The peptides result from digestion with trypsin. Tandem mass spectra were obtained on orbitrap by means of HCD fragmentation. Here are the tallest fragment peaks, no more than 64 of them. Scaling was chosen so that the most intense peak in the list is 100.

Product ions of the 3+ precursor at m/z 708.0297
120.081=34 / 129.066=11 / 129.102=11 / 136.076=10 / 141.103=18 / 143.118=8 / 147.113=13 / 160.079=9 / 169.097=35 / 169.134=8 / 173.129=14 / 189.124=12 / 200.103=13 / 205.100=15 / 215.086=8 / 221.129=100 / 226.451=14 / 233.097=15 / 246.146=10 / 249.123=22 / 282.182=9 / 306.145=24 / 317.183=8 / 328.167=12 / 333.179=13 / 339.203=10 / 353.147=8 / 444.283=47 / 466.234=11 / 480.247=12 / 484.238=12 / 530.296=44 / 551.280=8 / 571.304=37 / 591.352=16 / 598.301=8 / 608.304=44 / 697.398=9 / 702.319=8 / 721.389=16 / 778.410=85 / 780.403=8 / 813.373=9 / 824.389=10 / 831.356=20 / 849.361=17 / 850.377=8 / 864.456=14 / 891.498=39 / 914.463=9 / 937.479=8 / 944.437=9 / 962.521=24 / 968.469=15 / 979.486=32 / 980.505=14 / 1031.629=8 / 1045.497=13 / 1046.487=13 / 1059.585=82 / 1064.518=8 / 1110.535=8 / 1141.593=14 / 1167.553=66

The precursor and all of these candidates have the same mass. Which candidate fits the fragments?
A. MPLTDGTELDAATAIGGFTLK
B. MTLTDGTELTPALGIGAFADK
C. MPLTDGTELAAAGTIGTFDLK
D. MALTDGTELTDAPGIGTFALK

MTLTDGTELTPALGIGAFADK, labeled B.

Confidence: 99%
Annotated peaks:
147.113: y1 +K
333.179: y3 +AD
480.247: y4 +F
551.280: y5 +A
608.304: y6 +G
721.389: y7 +I
778.410: y8 +G
891.498: y9 +L
962.521: y10 +A
1059.585: y11 +P
530.296: y11^2
233.097: b2 +MT
849.361: b8
129.102: y1-H2O
215.086: b2-H2O
328.167: b3-H2O
702.319: b7-H2O
831.356: b8-H2O
944.437: b9-H2O
1045.497: b10-H2O
205.100: a2
129.066: int GA
141.103: int PA-CO
169.097: int PA
282.182: int PAL
339.203: int PALG
120.081: imm F